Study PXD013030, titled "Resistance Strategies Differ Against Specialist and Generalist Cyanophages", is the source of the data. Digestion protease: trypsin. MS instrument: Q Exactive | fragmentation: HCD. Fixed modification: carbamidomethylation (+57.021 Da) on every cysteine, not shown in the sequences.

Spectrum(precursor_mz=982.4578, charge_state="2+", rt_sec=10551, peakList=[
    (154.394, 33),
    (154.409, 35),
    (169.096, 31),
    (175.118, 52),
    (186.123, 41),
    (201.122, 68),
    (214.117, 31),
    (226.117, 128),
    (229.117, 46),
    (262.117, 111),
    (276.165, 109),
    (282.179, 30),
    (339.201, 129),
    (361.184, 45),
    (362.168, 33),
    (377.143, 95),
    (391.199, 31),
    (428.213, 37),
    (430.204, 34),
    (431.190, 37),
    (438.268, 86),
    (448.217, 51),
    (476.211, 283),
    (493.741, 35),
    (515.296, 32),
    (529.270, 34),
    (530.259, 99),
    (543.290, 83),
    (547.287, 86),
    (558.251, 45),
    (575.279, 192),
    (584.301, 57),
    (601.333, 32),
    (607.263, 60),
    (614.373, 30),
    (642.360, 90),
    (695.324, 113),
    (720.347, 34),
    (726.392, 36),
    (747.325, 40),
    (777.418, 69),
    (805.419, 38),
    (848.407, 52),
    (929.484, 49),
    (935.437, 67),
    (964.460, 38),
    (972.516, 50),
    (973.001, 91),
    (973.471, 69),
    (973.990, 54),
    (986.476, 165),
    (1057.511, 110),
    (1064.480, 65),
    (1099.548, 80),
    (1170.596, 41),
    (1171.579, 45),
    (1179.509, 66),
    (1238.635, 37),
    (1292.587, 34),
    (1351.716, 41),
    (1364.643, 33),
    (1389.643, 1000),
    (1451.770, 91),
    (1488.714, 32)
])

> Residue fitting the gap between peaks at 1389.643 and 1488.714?
Observed 99.071, residue mass 99.068, matched to valine (V).

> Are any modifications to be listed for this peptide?
Nope.

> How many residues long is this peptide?
Its length is 18 residues.

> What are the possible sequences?
VDFNVPLDDTGAITDDTR - 90%

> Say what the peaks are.
175.12: y1, 276.17: y2, 607.26: y5, 720.35: y6, 848.41: y8, 1064.48: y10, 1179.51: y11, 1292.59: y12, 1389.64: y13, 695.32: y13^2, 1488.71: y14, 362.17: b3, 476.21: b4, 575.28: b5, 558.25: b5-NH3, 448.22: a4, 547.29: a5, 186.12: internal-NV-CO, 201.12: internal-LD-CO, 214.12: internal-NV, 229.12: internal-LD, 262.12: internal-FN, 361.18: internal-FNV, 377.14: internal-DFN

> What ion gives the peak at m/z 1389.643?
m/z: 1389.643 | Ion: y13 | Description: the last 13 residues (PLDDTGAITDDTR), charge 1+

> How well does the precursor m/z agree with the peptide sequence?
The calculated value is m/z 982.4658, and the resulting error is -8.2 ppm.

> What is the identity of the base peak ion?
The signal at m/z 1389.643 is annotated y13: the last 13 residues (PLDDTGAITDDTR), charge 1+.